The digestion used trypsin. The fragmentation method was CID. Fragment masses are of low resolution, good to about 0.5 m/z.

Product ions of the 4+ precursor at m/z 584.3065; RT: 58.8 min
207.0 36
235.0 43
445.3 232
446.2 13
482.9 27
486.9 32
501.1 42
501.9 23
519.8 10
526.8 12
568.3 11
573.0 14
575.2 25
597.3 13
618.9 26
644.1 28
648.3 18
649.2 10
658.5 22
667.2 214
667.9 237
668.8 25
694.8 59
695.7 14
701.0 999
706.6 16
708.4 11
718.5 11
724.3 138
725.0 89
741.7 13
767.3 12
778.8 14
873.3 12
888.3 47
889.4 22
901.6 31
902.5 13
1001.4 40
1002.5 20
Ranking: {"YAGLKPEELPTCESLKDTIAR": "90%"}
Molecular formula: C102H168N26O34S
Error: +1.4 ppm
Matched intensity: 65%
Neutral mass: 2333.197 Da
Order taken from the database: Y1-A2, G3-L4, P6-E8, T11-K16, D17-R21
Assigned peaks:
- 207.0: a2
- 235.0: b2
- 482.9: y13+++
- 501.1: b9++
- 575.2: y5
- 618.9: y11++
- 644.1: y17+++
- 667.2: y12++
- 701.0: y19+++
- 724.3: y13++ or y20+++
- 888.3: b8
- 889.4: b8 M+1
- 901.6: y16++
- 1001.4: b9
- 1002.5: b9 M+1